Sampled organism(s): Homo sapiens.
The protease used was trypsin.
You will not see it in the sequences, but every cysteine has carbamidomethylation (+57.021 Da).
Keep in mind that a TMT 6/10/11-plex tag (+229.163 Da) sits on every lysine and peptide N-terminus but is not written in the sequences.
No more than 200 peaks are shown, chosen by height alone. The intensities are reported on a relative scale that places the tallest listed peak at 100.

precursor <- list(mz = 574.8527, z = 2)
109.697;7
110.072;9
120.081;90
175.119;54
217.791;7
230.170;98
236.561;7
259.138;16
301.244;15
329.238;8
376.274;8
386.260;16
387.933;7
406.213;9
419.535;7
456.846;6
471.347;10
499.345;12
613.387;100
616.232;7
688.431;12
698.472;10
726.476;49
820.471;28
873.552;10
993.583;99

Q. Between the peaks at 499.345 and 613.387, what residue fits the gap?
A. Here the gap is 114.042, a match for asparagine (N) with its residue mass of 114.043.

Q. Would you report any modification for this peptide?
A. Nope.

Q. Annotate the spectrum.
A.
y1 +R 175.12
y7 820.47
b1 +V 329.24
b2 +G 386.26
b3 +I 499.35
b4 +N 613.39
b5 +I 726.48
b6 +F 873.55
y2-NH3 259.14
y3-NH3 406.21
a1 301.24
a3 471.35
immonium F 120.08
whole tag 230.17

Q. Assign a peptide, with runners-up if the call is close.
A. VGINIFTR
Certainty: confident, 99%
Next best: n/a